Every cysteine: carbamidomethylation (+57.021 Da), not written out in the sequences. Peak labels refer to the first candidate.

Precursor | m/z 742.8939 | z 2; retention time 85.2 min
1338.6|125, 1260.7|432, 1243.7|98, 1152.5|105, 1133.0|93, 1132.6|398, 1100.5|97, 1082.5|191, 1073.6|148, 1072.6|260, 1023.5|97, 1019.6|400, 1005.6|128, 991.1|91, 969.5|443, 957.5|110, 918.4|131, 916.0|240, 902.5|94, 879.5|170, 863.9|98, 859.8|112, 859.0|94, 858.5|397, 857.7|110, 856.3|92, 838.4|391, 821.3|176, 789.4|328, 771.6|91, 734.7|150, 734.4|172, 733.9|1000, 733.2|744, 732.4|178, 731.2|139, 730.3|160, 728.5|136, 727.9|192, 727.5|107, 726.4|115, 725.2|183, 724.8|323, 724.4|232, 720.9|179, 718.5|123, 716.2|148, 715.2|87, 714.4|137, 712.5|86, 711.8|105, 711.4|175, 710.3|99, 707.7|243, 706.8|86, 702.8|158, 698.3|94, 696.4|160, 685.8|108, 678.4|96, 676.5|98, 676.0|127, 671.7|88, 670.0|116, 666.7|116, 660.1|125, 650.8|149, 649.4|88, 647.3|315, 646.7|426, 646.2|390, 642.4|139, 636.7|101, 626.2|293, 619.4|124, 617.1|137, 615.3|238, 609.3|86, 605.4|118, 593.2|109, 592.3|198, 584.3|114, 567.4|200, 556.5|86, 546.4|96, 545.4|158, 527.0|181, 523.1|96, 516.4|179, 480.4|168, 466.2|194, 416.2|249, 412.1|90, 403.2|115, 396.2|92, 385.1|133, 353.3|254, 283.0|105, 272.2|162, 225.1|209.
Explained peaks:
- 480.4: y3
- 789.4: y6
- 918.4: y7
- 1019.6: y8
- 1132.6: y9
- 1260.7: y10
- 225.1: b2
- 353.3: b3
- 466.2: b4
- 567.4: b5
- 1005.6: b9
- 1152.5: b10
- 1338.6: b11
- 733.9: precursor-H2O(2+)
Best match: SHQLTEPVIFWK, confident
Modifications: none; Theoretical neutral mass: 1483.7823 Da; From protein: Clathrin heavy chain linker core motif domain-containing protein (AB1Y20_005213, A0AB34J3M4); Residues: 103-114; Taxon: Prymnesium parvum; Precursor neutral mass: 1483.773 Da; Order taken from the database: S1-H2, P7-I9

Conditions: Taxonomy: Prymnesium parvum. Recorded for this sample: strain: 12B1; material: lyophilized cell pellet; extract: tryptic peptides (urea/SDS lysate). Enzyme used for proteolysis: trypsin. For these measurements the instrument was Orbitrap Fusion and fragmentation was done by CID. Fragment tolerance: 0.5 m/z.